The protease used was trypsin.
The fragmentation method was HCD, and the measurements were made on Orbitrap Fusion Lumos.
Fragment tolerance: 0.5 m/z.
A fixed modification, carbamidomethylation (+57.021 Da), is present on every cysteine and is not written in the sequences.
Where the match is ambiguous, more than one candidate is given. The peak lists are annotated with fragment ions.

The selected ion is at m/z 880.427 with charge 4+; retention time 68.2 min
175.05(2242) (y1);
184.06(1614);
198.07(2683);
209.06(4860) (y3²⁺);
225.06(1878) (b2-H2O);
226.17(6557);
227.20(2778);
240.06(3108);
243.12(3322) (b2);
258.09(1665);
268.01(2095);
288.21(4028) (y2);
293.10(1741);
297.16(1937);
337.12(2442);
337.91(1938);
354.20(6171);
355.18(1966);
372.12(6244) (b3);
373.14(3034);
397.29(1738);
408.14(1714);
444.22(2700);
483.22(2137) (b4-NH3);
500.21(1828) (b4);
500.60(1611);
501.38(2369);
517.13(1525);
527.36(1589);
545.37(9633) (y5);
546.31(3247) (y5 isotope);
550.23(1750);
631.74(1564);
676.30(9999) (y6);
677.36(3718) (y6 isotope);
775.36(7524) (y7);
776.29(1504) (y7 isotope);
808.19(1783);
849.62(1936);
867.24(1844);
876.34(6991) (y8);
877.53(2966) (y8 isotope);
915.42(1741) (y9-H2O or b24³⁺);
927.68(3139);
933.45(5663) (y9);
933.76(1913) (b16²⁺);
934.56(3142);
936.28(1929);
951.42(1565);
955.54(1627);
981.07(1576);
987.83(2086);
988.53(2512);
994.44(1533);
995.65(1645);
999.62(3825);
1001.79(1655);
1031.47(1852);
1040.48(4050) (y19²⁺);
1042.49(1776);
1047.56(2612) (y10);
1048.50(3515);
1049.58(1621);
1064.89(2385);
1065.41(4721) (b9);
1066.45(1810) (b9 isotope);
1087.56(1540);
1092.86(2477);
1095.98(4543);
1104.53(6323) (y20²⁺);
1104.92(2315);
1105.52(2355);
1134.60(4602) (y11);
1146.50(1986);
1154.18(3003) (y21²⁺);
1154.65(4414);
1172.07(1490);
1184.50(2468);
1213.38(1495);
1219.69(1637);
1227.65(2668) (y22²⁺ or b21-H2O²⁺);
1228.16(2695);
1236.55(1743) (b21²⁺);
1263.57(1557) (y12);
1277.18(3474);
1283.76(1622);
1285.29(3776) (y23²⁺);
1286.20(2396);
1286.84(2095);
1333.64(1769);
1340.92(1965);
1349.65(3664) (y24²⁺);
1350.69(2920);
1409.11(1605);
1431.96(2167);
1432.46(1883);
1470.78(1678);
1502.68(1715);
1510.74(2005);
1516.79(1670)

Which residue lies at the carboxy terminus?
Arginine, R.

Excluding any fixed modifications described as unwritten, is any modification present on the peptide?
Negative.

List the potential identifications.
- NKEQGTYEDFVEGLRVFDKESNGTVMGAELR (high, 99%)

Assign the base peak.
The ion y6 accounts for m/z 676.30: the last 6 residues (MGAELR), charge 1+.